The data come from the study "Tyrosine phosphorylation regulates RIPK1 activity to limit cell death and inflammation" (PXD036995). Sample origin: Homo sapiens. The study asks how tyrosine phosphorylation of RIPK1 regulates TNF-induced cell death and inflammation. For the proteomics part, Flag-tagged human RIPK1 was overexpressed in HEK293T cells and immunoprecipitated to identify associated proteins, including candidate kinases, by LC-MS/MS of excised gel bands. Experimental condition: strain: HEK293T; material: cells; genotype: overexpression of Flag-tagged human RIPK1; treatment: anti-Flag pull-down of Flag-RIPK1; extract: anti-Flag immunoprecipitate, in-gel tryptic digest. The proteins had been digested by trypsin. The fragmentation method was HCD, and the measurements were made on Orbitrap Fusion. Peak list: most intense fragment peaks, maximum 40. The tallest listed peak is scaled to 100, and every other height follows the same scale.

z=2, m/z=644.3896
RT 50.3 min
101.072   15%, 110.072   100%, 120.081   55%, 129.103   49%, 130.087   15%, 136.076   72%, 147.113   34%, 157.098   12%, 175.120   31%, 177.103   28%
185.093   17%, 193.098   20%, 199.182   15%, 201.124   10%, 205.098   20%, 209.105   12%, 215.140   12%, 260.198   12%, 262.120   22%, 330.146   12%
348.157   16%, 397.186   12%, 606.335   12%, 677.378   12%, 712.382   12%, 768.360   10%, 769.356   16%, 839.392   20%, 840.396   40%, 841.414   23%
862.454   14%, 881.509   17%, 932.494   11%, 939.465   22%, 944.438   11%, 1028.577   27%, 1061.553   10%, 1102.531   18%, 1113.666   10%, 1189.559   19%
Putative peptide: ILRPGGC[Propionamide]LFLK - 35%
Neutral mass: 1286.765 Da
Peaks accounted for: y1 (147.113), y2 (260.198), b8 (881.509), b9 (1028.577), y1-H2O (129.103), y1-NH3 (130.087), y5-NH3 (677.378), a2 (199.182), imm F (120.081)